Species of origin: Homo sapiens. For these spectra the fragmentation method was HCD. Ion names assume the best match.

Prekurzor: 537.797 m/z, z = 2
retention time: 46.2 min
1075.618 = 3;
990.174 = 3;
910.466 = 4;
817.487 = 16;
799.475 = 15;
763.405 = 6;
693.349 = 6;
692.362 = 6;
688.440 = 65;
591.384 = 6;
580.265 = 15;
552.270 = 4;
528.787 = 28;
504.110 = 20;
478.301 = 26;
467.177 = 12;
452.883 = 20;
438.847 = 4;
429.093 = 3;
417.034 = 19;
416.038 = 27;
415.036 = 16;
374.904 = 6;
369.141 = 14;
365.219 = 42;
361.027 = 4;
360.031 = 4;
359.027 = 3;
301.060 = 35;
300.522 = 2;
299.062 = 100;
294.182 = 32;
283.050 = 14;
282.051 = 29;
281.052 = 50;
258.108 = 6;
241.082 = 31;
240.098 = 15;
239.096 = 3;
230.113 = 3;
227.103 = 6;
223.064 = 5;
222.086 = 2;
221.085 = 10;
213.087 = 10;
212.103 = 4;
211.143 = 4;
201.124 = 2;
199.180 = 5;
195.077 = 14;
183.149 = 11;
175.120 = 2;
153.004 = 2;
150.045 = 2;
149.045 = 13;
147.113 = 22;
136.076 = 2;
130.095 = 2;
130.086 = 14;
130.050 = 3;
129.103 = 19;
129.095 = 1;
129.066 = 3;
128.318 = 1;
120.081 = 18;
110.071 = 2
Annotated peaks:
120.08,immonium F
129.10,y1-H2O
130.09,y1-NH3
147.11,y1
183.15,int. PL-CO
211.14,int. PL
227.10,int. EP
230.11,a2
240.10,b2-H2O
241.08,b2-NH3
258.11,b2
294.18,y2
365.22,y3
369.14,b3-H2O
467.18,b4-NH3
478.30,y4
528.79,parent-H2O^2
580.27,b5-NH3
591.38,y5
688.44,y6
692.36,b6-H2O
693.35,b6-NH3
763.41,b7-H2O
799.48,y7-H2O
817.49,y7
910.47,b8-H2O
Hits:
  QEEPLLAFK: 0.99
Mods: none
Matched intensity: 49%
Source protein: Telomerase-binding protein EST1A (SMG6, Q86US8)
Residues: 1141-1149
Neutral mass: 1073.579 Da
Order taken from the database: Q1-E2